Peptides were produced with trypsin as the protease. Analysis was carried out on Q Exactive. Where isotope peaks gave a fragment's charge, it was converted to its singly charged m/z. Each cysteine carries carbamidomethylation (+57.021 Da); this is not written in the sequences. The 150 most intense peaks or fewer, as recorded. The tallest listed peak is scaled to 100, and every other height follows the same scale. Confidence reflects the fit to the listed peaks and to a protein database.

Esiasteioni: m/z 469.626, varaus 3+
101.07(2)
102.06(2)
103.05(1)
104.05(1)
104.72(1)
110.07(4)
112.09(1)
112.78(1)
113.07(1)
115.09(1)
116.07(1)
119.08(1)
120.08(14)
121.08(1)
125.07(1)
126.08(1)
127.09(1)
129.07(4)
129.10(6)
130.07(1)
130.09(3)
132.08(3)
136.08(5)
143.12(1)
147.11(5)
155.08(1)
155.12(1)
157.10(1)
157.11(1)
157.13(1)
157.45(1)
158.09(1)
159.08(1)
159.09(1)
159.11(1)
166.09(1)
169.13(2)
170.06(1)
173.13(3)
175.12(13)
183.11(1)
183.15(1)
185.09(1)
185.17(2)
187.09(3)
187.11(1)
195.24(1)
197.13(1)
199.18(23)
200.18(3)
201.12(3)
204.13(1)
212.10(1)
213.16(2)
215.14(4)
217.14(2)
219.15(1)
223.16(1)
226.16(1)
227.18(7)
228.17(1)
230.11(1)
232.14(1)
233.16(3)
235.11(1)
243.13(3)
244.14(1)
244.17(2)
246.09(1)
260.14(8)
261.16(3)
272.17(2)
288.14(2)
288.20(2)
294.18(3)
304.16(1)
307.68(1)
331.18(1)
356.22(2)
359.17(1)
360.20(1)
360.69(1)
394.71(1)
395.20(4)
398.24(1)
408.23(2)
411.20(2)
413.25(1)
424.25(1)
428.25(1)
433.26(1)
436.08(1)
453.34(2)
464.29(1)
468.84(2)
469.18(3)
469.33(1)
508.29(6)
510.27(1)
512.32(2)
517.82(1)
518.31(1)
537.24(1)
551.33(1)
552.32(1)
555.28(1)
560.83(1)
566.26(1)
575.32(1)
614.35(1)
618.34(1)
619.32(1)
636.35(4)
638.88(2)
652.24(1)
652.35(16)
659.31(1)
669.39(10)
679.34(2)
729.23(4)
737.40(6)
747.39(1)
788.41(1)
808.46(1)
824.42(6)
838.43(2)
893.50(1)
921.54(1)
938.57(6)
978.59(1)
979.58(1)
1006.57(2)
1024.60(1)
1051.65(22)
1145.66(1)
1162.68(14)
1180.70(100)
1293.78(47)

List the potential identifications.
LLELLRPFHLR [confident, 99%]

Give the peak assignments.
102.06 (imm(E)); 110.07 (imm(H)); 112.09 (imm(R-NH3)); 120.08 (imm(F)); 121.08 (imm(F) 13C); 157.11 (y(1)-H2O); 158.09 (y(1)-NH3); 175.12 (y(1)); 199.18 (a(2)); 200.18 (a(2) 13C); 215.14 (int LE-CO); 227.18 (b(2)); 243.13 (int LE); 244.14 (int LE 13C); 288.20 (y(2)); 356.22 (b(3)); 413.25 (y(6) 2+); 512.32 (int ELLR); 517.82 (y(8)-NH3 2+); 551.33 (b(9)-H2O 2+); 638.88 (y(10)-NH3 2+); 669.39 (y(5)); 808.46 (y(6)-NH3); 921.54 (y(7)-NH3); 938.57 (y(7)); 1051.65 (y(8)); 1162.68 (y(9)-H2O); 1180.70 (y(9)); 1293.78 (y(10))

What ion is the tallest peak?
Identity of m/z 1180.70: y(9) - the last 9 residues (ELLRPFHLR), charge 1+.

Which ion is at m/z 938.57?
The signal at m/z 938.57 is annotated y(7): the last 7 residues (LRPFHLR), charge 1+.

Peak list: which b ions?
b2 and b3.

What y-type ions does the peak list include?
y1, y2, y5, y6, y7, y8, y9 and y10.